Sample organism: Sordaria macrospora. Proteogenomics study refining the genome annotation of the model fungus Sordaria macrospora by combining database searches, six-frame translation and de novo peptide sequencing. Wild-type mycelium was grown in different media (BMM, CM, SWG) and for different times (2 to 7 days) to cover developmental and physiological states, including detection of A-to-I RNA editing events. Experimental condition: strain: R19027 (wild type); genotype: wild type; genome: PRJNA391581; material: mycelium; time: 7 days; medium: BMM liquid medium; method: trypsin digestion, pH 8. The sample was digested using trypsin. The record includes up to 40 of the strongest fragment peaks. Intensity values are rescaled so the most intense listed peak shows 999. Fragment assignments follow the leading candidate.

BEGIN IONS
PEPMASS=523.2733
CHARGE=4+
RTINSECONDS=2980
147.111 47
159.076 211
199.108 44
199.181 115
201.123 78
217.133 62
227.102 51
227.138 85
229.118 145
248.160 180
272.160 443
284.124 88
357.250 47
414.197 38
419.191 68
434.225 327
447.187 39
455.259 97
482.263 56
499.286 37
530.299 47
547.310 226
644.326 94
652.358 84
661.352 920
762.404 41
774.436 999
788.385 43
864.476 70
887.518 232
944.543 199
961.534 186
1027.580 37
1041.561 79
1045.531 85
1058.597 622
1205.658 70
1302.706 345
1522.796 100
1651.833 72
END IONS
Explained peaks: 864.476 [y7], 961.534 [y8 +P], 1058.597 [y9 +P], 1205.658 [y10 +F], 1302.706 [y11 +P], 1522.796 [y13 +GY], 1651.833 [y14 +E], 229.118 [b2 +VE], 788.385 [b7], 1041.561 [y9-NH3], 201.123 [a2], 284.124 [internal PEG], 447.187 [internal PEGY]
Rank 1: VEIPEGYPFPPHVAERPR
How sure: probable
Competing matches: none
Monoisotopic mass: 2089.0745 Da
Share of listed intensity explained: 28%
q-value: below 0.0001
Protein match: Aminotransferase class I/classII large domain-containing protein (SMACR_04085, A0A8S8ZGY7)
Species: Sordaria macrospora
Residues whose order the peaks leave open: V1-E2, I3-P4, G6-Y7, H12-R18